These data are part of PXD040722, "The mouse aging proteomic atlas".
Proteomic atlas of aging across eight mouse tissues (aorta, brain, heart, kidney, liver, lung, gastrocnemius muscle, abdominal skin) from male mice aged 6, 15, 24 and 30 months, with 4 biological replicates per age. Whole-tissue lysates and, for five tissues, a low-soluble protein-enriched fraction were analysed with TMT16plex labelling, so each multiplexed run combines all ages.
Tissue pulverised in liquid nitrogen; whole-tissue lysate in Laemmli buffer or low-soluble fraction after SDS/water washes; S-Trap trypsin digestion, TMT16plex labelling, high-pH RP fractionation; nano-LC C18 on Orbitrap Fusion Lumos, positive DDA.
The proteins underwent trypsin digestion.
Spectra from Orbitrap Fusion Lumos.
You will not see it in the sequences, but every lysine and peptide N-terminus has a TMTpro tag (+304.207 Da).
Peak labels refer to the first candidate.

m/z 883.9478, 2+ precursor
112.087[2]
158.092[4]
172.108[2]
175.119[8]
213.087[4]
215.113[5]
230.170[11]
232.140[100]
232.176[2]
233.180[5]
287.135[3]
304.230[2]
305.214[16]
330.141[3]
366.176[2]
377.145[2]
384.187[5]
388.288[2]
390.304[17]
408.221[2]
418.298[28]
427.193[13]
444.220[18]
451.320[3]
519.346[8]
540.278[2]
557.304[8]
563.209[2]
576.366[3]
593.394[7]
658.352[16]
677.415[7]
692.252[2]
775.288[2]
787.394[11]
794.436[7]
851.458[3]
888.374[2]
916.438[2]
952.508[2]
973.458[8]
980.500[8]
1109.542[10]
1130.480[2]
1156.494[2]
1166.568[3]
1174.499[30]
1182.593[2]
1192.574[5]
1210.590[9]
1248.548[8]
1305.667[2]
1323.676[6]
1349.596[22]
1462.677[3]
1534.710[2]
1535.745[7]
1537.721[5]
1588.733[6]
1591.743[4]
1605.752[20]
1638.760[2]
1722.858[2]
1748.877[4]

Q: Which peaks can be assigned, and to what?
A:
ion	m/z
y1 +R	175.12
y2 +G	232.14
y4 +PD	444.22
y5 +L	557.30
y6 +T	658.35
y7 +E	787.39
y8 +E	916.44
y9 +G	973.46
y11 +GW[+31.9898]	1248.55
y12 +T	1349.60
b1 +I	418.30
b2 +T	519.35
b3 +G	576.37
b4 +W[+31.9898]	794.44
b5 +G	851.46
b6 +E	980.50
b7 +E	1109.54
b8 +T	1210.59
b9 +L	1323.68
b11 +PD	1535.75
y1-NH3	158.09
y2-NH3	215.11
y3-NH3	330.14
y4-NH3	427.19
y5-NH3	540.28
y10-NH3	1174.50
b8-H2O	1192.57
b9-H2O	1305.67
a1	390.30
a6	952.51
a8	1182.59
PD internal	213.09
TGW[+31.9898] internal	377.15
imm. R-NH3	112.09
intact tag	305.21

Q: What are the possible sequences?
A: ITGW[+31.9898]GEETLPDGR, probability 0.90

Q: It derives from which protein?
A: Tubulointerstitial nephritis antigen-like (Tinagl1, Q99JR5), residues 403 to 415.

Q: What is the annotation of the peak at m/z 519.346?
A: At m/z 519.346: b2, corresponding to the first 2 residues (IT), charge 1+.

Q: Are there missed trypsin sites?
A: No site was missed.